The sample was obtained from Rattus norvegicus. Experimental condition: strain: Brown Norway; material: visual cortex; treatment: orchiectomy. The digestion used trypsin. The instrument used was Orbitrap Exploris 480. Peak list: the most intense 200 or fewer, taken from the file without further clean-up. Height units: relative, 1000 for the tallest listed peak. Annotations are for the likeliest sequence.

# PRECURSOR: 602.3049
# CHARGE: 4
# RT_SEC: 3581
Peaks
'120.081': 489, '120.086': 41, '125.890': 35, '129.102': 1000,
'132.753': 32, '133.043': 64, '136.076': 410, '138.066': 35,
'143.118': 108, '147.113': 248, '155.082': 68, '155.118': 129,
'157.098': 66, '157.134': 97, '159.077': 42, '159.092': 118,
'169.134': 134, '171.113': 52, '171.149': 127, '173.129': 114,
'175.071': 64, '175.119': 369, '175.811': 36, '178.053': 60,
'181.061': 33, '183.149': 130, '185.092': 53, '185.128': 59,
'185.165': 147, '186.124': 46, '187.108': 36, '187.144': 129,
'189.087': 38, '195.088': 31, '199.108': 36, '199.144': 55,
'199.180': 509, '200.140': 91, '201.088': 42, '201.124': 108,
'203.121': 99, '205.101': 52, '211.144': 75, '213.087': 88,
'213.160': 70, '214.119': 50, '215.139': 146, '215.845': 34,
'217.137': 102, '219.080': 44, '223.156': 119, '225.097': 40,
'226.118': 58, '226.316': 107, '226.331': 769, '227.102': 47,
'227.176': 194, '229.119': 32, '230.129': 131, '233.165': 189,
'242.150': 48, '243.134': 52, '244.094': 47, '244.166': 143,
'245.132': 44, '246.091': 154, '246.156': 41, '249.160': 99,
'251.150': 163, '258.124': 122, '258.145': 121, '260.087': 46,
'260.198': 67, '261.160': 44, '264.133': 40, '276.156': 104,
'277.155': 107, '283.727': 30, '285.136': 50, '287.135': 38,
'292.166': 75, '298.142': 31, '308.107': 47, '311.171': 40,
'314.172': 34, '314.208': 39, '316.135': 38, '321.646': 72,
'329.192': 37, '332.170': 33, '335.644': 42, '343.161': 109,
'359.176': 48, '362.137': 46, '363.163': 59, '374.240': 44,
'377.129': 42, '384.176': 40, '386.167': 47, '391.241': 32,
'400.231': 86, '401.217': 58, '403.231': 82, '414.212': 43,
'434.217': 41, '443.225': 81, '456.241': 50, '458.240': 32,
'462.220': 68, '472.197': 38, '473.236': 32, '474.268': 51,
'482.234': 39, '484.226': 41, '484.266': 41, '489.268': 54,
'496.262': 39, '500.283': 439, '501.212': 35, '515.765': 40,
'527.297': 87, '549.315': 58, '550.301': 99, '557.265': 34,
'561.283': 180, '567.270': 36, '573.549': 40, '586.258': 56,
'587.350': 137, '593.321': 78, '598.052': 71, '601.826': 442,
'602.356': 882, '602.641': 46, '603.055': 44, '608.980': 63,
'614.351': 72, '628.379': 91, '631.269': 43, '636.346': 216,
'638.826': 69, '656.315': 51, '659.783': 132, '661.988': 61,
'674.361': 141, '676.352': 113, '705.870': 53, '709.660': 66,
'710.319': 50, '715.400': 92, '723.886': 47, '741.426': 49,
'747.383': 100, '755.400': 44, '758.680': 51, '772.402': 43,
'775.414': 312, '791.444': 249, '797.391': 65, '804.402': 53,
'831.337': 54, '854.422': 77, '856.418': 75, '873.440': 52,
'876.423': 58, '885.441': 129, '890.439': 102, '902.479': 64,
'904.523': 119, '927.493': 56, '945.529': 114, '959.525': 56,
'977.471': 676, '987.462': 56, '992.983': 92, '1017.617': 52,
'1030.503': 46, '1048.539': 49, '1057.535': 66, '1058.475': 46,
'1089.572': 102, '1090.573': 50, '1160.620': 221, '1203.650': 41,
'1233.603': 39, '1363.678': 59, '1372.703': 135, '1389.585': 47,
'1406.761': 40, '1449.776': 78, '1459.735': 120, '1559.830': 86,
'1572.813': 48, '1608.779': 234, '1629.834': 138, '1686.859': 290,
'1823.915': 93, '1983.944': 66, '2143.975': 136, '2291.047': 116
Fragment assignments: 175.12 y1, 403.23 y3, 500.28 y4, 628.38 y5, 791.44 y6, 904.52 y7, 1017.62 y8, 1449.78 y12, 573.55 y20⁴⁺, 335.64 b6²⁺, 386.17 b7²⁺, 1058.48 b10, 659.78 b12²⁺, 1389.59 b13, 586.26 b11-H2O²⁺, 175.07 a2, 598.05 precursor-NH3⁴⁺, 136.08 Imm-Y
Top candidate: DSKDSHTSVTMEALLYKPIDR (90%)
Molecular formula: C103H168N28O36S; Matched intensity: 12%; Bond coverage: 13 of 20; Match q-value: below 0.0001; Protein: Active breakpoint cluster region-related protein (Abr, A0A0G2JTR4); Protein's organism: Rattus norvegicus
Probable co-eluting peptide: IFC(+57.02)C(+57.02)HGGLSPDLQSMEQIRR, 4+, precursor 601.79. Ions: 261.16 b2, 1160.62 y9, 1372.70 y11, 1459.74 y12, 1572.81 y13, 1629.83 y14, 1686.86 y15, 1823.92 y16, 1983.94 y17, 2143.98 y18, 2291.05 y19